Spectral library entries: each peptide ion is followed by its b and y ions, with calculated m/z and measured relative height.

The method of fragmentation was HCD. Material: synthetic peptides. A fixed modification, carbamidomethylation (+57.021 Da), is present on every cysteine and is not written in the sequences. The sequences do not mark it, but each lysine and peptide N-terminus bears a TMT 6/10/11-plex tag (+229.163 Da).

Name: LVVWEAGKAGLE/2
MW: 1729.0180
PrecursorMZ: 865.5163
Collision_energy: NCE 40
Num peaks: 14
343.254 100 b1
442.323 94 b2
541.391 56 b3
671.418 14 b8++
706.937 8 b9++
727.470 10 b4
735.448 15 b10++
803.482 17 y6
874.520 15 y7
927.550 6 b6
1003.562 14 y8
1189.641 14 y9
1288.710 6 y10
1387.778 5 y11

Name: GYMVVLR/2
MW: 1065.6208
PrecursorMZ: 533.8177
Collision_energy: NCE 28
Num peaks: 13
175.119 100 y1
287.192 6 b1
288.203 6 y2
387.271 2 y3
390.725 1 y6++
450.255 6 b2
486.340 3 y4
581.295 16 b3
617.380 3 y5
680.364 41 b4
779.432 56 b5
780.444 21 y6
892.516 33 b6

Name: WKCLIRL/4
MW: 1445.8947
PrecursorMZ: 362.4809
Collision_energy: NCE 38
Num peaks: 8
132.102 3 y1
288.203 100 y2
401.287 90 y3
439.274 2 b6+++
467.273 46 b3++
514.371 19 y4
523.815 8 b4++
580.357 4 b5++